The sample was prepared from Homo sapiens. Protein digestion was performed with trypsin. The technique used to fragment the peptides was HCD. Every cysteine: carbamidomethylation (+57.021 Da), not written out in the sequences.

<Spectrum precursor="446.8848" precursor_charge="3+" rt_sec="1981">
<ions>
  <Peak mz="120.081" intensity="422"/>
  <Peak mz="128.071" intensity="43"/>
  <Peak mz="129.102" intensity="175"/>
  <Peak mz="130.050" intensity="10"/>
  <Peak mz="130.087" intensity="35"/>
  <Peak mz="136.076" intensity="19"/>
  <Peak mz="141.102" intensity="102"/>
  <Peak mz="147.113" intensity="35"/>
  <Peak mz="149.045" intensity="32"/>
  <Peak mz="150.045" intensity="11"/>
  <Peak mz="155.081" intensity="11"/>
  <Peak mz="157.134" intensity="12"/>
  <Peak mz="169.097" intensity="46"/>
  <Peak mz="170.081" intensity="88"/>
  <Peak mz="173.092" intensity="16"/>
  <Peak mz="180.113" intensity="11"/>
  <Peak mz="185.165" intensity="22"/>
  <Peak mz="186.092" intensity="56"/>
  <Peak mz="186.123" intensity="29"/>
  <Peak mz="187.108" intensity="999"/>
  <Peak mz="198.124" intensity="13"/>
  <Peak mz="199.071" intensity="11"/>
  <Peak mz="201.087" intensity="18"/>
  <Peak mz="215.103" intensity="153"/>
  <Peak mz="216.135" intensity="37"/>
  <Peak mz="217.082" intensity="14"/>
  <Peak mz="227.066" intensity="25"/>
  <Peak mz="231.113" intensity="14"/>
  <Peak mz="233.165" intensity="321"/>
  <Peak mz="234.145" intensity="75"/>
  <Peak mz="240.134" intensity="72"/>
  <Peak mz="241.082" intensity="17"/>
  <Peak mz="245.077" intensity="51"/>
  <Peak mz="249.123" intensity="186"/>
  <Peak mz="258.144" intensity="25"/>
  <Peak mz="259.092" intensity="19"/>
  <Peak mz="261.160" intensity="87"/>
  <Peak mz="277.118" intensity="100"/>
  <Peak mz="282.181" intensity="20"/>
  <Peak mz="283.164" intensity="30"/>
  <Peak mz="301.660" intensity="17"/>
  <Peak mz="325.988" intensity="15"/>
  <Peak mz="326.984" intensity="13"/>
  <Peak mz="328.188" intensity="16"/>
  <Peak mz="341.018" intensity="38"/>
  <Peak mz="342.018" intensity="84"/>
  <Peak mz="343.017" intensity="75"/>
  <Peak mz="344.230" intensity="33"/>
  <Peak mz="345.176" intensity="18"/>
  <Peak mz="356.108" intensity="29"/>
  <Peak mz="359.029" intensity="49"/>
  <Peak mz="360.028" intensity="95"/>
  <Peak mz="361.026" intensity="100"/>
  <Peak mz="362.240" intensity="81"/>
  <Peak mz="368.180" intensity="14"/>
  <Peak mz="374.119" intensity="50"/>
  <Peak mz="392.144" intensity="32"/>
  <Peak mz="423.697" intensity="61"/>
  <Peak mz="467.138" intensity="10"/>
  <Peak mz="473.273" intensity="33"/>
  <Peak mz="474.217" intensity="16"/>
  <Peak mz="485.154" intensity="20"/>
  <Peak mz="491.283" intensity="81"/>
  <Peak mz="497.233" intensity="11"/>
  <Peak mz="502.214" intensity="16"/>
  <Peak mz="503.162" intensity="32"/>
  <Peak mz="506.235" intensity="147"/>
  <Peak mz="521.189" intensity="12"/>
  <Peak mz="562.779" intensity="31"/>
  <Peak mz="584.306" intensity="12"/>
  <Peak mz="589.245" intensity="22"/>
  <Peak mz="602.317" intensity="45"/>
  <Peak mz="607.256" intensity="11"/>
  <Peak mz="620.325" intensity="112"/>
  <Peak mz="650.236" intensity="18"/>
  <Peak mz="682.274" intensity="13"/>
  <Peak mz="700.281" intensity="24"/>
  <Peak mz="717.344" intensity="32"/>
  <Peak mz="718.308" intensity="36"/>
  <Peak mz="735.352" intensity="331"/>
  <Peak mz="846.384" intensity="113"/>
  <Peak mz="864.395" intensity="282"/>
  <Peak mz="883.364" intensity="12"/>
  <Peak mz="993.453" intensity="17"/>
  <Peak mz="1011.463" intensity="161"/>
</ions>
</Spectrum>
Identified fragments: 147.113 = y1+, 234.145 = y2+, 362.240 = y3+, 491.283 = y4+, 620.325 = y5+, 735.352 = y6+, 368.180 = y6++, 864.395 = y7+, 1011.463 = y8+, 506.235 = y8++, 562.779 = y9++, 215.103 = b2+, 328.188 = b3+, 129.102 = y1-H2O+, 130.087 = y1-NH3+, 216.135 = y2-H2O+, 344.230 = y3-H2O+, 473.273 = y4-H2O+, 602.317 = y5-H2O+, 301.660 = y5-H2O++, 717.344 = y6-H2O+, 846.384 = y7-H2O+, 423.697 = y7-H2O++, 993.453 = y8-H2O+, 497.233 = y8-H2O++, 187.108 = a2+, 217.082 = internal ED-CO, 227.066 = internal ED-H2O, 233.165 = internal IF-CO, 240.134 = internal EK-H2O, 241.082 = internal EE-H2O, 245.077 = internal ED, 249.123 = internal FE-CO, 258.144 = internal EK, 259.092 = internal EE, 261.160 = internal IF, 277.118 = internal FE, 345.176 = internal EKS, 356.108 = internal EDE-H2O, 374.119 = internal EDE, 392.144 = internal FED, 474.217 = internal EEKS, 502.214 = internal DEEK, 503.162 = internal EDEE, 521.189 = internal FEDE, 120.081 = imm F
First choice: N[+0.9840]VIFEDEEKSK
Posterior probability: 99%
Close rivals: nothing close
PTMs: deamidation on N1
Calculated mass: 1337.6351 Da
Explained intensity: 79%
Backbone bonds with an ion: 9 of 10
Taxon: Homo sapiens
Observed mass: 1337.633 Da
Order not fixed by the main ion series: N1-V2